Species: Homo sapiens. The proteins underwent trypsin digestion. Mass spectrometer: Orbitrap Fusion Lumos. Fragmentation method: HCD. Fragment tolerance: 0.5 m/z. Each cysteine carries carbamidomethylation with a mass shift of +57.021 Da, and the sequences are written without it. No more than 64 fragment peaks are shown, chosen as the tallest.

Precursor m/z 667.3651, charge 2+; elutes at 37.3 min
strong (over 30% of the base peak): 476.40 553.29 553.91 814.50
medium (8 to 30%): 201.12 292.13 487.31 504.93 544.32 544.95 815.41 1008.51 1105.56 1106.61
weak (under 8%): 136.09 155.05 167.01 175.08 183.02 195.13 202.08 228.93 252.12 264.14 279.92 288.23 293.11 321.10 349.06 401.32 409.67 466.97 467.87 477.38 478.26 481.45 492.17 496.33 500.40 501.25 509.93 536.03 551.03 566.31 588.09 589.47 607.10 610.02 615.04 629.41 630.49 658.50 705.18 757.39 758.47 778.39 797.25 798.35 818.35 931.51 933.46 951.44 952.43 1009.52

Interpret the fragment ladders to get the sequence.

With m/z 667.3651 and charge 2+, the precursor has a neutral mass of 1332.716 Da.

y ions read from the C-terminal end; the starting point is water plus a proton (19.018):
y1 175.08: +156.06 = R
y2 288.23: +113.15 = L/I
y3 401.32: +113.09 = L/I
y4 500.40: +99.08 = V
y5 629.41: +129.01 = E
y6 757.39: +127.98 = K/Q
y7 814.50: +57.11 = G
y8 951.44: +136.94 = H
y9 1008.51: +57.07 = G
y10 1105.56: +97.05 = P
Subtracting the last y ion from MH+: 228.16 = possibly D + L/I, or E + V, or M + P, or N + N (order not shown)

b ions, from the N-terminus, starting at a proton (1.007):
b2 228.93: +227.92 = possibly D + L/I, or E + V, or M + P, or N + N (order not shown)
b 705.18: +476.25 = a gap, not read here

What the steps support is [gap 227.92]PGHG(K/Q)EVLLR; they leave the rest open. L is written for L/I.

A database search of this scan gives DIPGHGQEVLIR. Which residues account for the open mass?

Gap 227.92 -> DI (228.111)
Its calculated mass is 1332.715 Da, and the precursor gives 1332.716.

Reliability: 99%
Matched peaks:
m/z 553.29: y(10)++
m/z 476.40: y(8)++
m/z 814.50: y(7)
m/z 1105.56: y(10)
m/z 201.12: a(2)
m/z 504.93: y(9)++
m/z 544.32: y(10)-H2O++
m/z 815.41: y(7) M+1
m/z 1008.51: y(9)
m/z 1106.61: y(10) M+1
m/z 175.08: y(1)
m/z 1009.52: y(9) M+1
m/z 757.39: y(6)
m/z 610.02: y(11)++
m/z 629.41: y(5)
m/z 951.44: y(8)
m/z 500.40: y(4)
m/z 401.32: y(3)
m/z 705.18: b(7)
m/z 658.50: precursor-H2O++
m/z 758.47: y(6) M+1
m/z 288.23: y(2)
m/z 952.43: y(8) M+1
m/z 228.93: b(2)
m/z 630.49: y(5) M+1
m/z 501.25: y(4) M+1